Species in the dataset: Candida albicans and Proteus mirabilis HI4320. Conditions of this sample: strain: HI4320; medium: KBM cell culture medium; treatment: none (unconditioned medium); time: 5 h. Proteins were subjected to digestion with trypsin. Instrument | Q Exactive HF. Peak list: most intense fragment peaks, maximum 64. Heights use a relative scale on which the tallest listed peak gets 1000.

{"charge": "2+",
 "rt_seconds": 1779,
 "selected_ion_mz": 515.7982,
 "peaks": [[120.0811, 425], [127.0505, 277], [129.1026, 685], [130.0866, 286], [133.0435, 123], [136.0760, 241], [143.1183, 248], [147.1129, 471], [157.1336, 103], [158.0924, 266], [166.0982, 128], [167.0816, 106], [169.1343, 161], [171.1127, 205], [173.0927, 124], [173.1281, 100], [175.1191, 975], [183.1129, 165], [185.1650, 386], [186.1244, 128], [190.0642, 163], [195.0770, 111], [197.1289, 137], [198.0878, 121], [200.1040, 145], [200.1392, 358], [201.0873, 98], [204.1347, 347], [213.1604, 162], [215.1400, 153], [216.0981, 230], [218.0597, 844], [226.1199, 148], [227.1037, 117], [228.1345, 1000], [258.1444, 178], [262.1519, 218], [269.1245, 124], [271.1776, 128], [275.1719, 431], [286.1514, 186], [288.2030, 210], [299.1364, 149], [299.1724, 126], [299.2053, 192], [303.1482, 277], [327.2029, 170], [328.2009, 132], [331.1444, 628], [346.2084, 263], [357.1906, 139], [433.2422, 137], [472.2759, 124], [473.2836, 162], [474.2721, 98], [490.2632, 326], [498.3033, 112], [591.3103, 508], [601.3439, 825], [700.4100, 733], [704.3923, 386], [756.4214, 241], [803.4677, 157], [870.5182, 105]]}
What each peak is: y1+ +K 147.1129, y2+ +G 204.1347, y3+ +A 275.1719, y4+ +A 346.2084, y5+ +S 433.2422, y6+ +G 490.2632, y7+ +T 591.3103, y8+ +L 704.3923, y9+ +V 803.4677, b3+ +GGI 228.1345, b4+ +V 327.2029, b9+ 756.4214, y1-H2O+ 129.1026, y1-NH3+ 130.0866, y2-H2O+ 186.1244, y3-NH3+ 258.1444, y4-H2O+ 328.2009, a3+ 200.1392, a4+ 299.2053, GSA-H2O internal 198.0878, AAG internal 200.1040, GSA internal 216.0981
Peptide: GGIVLTGSAAGK
Assignment confidence: 0.99
From protein: Co-chaperonin GroES (groES, B4EXE3) | Protein positions: 23-34 | Taxon: Proteus mirabilis | Order not shown by the fragments: G1-I3